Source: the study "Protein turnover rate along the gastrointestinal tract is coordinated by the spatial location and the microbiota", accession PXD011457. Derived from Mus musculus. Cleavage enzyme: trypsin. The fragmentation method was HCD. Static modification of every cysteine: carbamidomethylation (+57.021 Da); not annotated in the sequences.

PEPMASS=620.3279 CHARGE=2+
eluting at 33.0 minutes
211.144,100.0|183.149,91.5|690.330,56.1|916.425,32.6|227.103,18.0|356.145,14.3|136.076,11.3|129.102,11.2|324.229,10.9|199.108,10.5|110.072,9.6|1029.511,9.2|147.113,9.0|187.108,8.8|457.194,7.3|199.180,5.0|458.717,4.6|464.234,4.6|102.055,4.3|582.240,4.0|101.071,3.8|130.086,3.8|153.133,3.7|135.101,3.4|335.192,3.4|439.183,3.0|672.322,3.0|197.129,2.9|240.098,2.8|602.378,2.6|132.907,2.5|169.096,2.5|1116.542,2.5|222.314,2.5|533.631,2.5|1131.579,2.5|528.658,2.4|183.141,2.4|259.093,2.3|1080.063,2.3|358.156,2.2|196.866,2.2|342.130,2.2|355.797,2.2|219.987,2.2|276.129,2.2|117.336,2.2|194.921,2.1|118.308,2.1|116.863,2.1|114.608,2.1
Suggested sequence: PLLPEPEETSK
Confidence: high, 99%
Modifications: none | Calculated mass: 1238.6394 Da | Intensity explained: 80% | Protein match: Calpastatin (Cast, P51125) | Taxon: Mus musculus
Annotation: 102.055 [Imm-E], 129.102 [y1-18], 130.086 [y1-17], 147.113 [y1], 183.149 [a2], 199.108 [int PE-28], 211.144 [b2], 227.103 [int PE], 259.093 [int EE], 324.229 [b3], 335.192 [y3], 356.145 [int EPE], 457.194 [int PEET], 458.717 [y8^2], 464.234 [y4], 582.240 [int PEPEE], 672.322 [y6-18], 690.330 [y6], 916.425 [y8], 1029.511 [y9]